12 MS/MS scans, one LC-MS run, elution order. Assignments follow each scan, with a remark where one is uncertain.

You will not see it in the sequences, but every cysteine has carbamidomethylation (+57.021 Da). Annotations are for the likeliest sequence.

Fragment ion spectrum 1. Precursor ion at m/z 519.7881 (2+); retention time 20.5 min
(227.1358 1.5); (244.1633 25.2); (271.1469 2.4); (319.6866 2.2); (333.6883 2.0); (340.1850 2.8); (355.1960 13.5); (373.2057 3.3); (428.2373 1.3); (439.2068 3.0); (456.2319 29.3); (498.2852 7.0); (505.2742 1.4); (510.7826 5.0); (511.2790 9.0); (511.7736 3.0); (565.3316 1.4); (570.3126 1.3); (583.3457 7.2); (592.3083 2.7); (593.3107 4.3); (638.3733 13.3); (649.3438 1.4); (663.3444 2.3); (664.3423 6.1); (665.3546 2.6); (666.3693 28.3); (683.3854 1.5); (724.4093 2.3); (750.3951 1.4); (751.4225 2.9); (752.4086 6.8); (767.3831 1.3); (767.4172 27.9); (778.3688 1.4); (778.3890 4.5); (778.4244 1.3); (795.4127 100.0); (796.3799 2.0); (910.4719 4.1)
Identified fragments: {"y2": 244.1633, "b6++": 333.6883, "int. PLE": 340.1850, "y3-H2O": 355.1960, "y3": 373.2057, "a4": 428.2373, "b4-NH3": 439.2068, "b4": 456.2319, "precursor-H2O++": 510.7826, "precursor-NH3++": 511.2790, "y5-H2O": 565.3316, "y5": 583.3457, "a6": 638.3733, "b6-NH3": 649.3438, "b6": 666.3693, "a7": 767.4172, "b7-NH3": 778.3890, "b7": 795.4127}
Sequence: (+43.01)-ARGQPLEPK, probability 80%

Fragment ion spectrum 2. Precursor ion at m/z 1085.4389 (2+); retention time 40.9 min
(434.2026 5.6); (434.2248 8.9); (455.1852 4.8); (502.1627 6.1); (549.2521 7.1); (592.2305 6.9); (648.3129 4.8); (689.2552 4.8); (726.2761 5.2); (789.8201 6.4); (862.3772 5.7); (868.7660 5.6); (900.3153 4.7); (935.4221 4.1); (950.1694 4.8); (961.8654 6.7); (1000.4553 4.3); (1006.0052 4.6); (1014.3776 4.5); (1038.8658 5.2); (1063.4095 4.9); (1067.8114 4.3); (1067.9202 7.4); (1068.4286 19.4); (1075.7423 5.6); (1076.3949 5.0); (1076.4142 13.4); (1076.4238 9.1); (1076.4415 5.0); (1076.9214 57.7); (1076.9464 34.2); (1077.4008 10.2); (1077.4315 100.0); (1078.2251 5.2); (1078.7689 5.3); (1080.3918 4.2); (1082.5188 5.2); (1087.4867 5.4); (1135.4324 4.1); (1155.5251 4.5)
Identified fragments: {"y4": 434.2248, "y5": 549.2521, "b5": 592.2305, "b6-NH3": 689.2552, "y14++": 789.8201, "b8": 862.3772, "precursor-H2O++": 1076.4238, "precursor-NH3++": 1076.9214, "precursor-NH3++ 13C": 1077.4315, "y10": 1155.5251}
Sequence: QYANDNGVDGVWTYDDATK + a calcium ion in place of two protons (+37.947 Da) (site open), probability 40%

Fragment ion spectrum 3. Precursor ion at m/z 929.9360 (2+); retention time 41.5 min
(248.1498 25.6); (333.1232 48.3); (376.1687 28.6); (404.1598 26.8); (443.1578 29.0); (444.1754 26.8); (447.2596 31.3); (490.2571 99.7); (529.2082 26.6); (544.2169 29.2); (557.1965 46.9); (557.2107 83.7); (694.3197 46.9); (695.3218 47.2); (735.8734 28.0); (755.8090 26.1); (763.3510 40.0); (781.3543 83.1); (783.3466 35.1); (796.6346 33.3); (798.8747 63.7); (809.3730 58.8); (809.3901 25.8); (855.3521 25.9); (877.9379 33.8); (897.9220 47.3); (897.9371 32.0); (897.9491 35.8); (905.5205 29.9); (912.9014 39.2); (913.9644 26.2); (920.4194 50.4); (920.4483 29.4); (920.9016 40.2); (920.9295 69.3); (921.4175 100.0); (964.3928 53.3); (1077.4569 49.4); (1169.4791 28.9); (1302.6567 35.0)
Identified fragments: nothing assigned
Sequence: not identified

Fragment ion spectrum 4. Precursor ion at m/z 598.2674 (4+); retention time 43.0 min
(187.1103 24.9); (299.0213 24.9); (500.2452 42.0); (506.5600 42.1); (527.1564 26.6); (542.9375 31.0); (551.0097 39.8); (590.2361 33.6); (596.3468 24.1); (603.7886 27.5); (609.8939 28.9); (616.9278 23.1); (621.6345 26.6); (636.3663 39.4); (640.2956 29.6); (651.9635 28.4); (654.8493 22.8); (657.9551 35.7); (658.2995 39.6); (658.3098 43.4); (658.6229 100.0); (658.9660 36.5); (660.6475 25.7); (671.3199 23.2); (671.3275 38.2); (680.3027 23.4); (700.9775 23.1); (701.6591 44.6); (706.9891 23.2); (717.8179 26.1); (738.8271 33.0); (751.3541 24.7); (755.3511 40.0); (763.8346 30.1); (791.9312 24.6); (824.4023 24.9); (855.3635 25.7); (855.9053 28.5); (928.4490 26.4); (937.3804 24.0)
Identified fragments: nothing assigned
Sequence: unknown

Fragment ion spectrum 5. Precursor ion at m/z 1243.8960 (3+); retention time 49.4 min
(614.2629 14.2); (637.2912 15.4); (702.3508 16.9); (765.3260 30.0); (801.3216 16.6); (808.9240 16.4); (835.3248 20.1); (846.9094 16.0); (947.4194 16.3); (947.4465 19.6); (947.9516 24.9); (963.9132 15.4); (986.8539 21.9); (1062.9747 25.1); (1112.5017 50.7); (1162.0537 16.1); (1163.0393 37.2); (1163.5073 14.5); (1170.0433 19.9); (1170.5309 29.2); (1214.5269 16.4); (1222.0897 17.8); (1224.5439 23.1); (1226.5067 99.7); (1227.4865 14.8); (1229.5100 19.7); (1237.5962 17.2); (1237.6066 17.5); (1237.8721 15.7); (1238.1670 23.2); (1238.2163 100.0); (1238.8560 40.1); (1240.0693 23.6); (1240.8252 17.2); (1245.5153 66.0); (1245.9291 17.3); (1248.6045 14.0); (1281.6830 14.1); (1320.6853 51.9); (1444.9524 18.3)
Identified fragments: {"y6": 765.3260, "b22++": 1170.0433, "precursor-H2O+++": 1237.8721, "precursor-NH3+++": 1238.2163}
Sequence: M(+31.99)YFLTAHHCGMGTASTAASIVVYWNYQNSTCR, probability 15%; else MYFLTAHHCGMGTASTAASIVVYW(+31.99)NYQNSTCR, probability 10%; else MYFLTAHHCGM(+31.99)GTASTAASIVVYWNYQNSTCR, probability 10%

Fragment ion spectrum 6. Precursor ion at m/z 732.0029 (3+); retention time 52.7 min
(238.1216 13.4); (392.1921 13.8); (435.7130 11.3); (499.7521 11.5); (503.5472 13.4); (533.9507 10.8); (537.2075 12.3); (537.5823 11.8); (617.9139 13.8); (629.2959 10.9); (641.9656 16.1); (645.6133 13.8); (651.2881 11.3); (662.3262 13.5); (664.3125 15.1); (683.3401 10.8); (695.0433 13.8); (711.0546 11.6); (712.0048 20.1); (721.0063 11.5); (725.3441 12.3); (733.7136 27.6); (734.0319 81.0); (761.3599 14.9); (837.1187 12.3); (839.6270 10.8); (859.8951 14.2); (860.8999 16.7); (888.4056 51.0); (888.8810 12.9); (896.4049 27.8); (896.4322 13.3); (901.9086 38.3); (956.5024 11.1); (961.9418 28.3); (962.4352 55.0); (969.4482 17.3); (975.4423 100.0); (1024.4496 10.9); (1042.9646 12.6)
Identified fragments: nothing assigned
Sequence: unknown

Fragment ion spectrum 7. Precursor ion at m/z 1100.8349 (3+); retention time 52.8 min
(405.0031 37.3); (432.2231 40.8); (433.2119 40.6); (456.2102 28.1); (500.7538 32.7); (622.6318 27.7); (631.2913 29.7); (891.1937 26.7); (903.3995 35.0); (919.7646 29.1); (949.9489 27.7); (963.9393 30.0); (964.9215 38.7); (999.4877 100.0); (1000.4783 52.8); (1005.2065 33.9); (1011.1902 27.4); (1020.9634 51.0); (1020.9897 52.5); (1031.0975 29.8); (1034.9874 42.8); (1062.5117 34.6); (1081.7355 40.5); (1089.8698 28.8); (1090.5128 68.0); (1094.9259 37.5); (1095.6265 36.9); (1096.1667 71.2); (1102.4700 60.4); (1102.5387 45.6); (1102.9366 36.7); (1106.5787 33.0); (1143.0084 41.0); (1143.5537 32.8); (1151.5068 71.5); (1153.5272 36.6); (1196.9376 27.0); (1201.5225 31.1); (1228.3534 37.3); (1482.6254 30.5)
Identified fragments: nothing assigned
Sequence: none found

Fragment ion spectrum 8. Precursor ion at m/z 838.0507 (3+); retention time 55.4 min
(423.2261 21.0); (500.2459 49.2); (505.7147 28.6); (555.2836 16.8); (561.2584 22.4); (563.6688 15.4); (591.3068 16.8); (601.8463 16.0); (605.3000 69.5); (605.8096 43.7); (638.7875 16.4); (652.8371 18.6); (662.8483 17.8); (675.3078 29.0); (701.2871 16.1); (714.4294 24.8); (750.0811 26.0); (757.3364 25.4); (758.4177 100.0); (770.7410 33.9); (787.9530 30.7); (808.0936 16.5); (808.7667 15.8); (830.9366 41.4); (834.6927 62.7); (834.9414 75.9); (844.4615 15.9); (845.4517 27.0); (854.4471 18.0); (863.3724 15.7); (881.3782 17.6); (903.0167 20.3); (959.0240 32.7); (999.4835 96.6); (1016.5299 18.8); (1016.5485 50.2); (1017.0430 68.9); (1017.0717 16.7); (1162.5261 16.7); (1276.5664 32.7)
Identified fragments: {"y8++": 500.2459, "y4": 561.2584, "y10++": 638.7875, "y5": 675.3078, "b6-NH3": 701.2871, "b7-H2O": 863.3724, "b7": 881.3782, "y8": 999.4835, "y9": 1162.5261, "y10": 1276.5664}
Sequence: EQQNAFYEILNM(+31.99)PNLNEEQR, probability 40%

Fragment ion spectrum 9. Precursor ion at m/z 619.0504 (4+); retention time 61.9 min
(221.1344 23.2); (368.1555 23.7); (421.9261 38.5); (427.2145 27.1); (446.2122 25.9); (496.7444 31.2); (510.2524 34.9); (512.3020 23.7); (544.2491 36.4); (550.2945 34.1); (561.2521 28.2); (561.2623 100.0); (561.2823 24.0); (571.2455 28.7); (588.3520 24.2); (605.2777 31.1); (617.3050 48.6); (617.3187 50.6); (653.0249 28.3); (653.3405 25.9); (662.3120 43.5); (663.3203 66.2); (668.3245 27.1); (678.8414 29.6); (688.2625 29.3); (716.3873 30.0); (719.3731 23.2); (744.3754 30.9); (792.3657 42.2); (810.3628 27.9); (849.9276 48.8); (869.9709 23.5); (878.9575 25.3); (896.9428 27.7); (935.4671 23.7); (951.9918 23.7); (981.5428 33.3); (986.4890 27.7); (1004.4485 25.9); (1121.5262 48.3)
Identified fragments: {"b3-H2O": 368.1555, "y9++": 550.2945, "y4": 561.2623, "b5": 571.2455, "y5": 662.3120, "y5 13C": 663.3203, "b15-H2O++": 896.9428, "y8": 986.4890}
Sequence: EQQNAFYEILHLPNLTEEQR via the M+1 peak, probability 20%; else EQQN(+0.98)AFYEILHLPNLTEEQR, probability 5%

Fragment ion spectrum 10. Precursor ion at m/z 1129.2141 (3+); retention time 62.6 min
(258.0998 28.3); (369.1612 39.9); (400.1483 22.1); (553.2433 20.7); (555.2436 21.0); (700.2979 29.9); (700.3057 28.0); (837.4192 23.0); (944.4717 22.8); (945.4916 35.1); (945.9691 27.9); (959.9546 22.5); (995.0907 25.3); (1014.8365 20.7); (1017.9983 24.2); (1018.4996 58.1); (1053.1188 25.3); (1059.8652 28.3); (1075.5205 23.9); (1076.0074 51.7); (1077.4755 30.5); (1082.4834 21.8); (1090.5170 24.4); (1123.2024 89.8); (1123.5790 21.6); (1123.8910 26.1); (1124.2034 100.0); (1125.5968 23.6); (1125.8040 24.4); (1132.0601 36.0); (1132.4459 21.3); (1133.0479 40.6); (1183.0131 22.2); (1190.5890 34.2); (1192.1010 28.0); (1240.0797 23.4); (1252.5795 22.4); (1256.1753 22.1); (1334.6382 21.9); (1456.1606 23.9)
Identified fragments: {"b5-H2O": 553.2433, "b6-H2O": 700.3057, "y16++": 944.4717, "y17++": 1017.9983, "y17++ 13C": 1018.4996, "y18++": 1075.5205, "precursor-H2O+++": 1123.2024, "y19++": 1132.0601, "b20++": 1240.0797, "y22++": 1334.6382, "b24++": 1456.1606}
Sequence: EQQNAFYEILN(+0.98)M(+15.99)PNLNEEQRN(+0.98)GFIQSLK, probability 35%; else EQQNAFYEILN(+0.98)M(+15.99)PN(+0.98)LNEEQRNGFIQSLK, probability 5%; else EQQNAFYEILN(+0.98)M(+15.99)PNLN(+0.98)EEQRNGFIQSLK, probability 5%; else EQQNAFYEILN(+0.98)M(+15.99)PNLNEEQ(+0.98)RNGFIQSLK, probability 5%

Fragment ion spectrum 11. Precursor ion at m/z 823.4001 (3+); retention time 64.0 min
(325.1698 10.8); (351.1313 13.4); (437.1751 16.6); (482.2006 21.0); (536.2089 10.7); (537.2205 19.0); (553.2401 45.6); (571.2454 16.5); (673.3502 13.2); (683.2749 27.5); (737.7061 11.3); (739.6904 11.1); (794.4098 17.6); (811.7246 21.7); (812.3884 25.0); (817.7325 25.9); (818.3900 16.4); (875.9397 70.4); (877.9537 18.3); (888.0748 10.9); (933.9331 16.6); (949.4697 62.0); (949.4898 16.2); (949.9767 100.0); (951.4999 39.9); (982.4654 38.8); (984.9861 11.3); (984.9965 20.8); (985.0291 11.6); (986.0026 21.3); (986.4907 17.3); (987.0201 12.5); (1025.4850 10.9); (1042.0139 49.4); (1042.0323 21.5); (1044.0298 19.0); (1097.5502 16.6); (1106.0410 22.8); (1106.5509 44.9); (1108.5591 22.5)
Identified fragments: {"b4-H2O": 482.2006, "b5-H2O": 553.2401, "b5": 571.2454, "y11++": 673.3502, "y13++": 794.4098, "precursor-NH3+++": 817.7325, "y14++": 875.9397, "y15++": 949.4697, "y15++ 13C": 949.9767, "y8": 982.4654, "y16++": 984.9965, "y17++": 1042.0139, "y18++": 1106.0410, "y18++ 13C": 1106.5509}
Sequence: EQQNAFYEILHLPN(-17.03)LNEEQR, probability 15%; else EQQNAFYEILHLPNLN(-17.03)EEQR, probability 15%; else EQQNAFYEILHLPNLNEEQ(-17.03)R, probability 10%

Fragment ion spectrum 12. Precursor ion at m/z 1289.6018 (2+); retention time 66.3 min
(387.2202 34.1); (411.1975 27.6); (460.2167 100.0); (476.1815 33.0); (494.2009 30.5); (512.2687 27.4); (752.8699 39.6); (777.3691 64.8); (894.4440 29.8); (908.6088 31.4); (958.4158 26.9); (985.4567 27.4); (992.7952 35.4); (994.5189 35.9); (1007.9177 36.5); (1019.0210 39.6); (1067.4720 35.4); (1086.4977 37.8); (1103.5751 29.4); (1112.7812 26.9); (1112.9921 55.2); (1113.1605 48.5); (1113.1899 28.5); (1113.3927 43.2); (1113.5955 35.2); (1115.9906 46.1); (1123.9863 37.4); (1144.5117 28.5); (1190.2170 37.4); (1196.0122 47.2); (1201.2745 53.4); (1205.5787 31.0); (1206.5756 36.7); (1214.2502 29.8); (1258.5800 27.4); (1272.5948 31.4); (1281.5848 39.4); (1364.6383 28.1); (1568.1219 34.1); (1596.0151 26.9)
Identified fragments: {"b4": 387.2202, "y6": 777.3691, "y19-NH3++": 1144.5117}
Sequence: SVSLTCM(+15.99)INGFYPSDISVEWEK, probability 20%; else SVSLTCMINGFYP(+15.99)SDISVEWEK, probability 10%

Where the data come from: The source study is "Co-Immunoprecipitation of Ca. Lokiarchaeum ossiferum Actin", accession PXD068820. The specimen is from Candidatus Lokiarchaeum ossiferum. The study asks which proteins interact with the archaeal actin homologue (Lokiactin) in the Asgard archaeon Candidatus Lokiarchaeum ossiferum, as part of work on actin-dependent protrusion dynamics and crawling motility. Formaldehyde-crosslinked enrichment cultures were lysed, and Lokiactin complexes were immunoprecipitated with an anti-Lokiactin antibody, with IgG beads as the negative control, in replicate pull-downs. Conditions of this sample: material: formaldehyde-crosslinked cell lysate; treatment: anti-Lokiactin antibody pull-down; extract: immunoprecipitation, on-bead digest. Enzyme: trypsin. Acquired on timsTOF HT.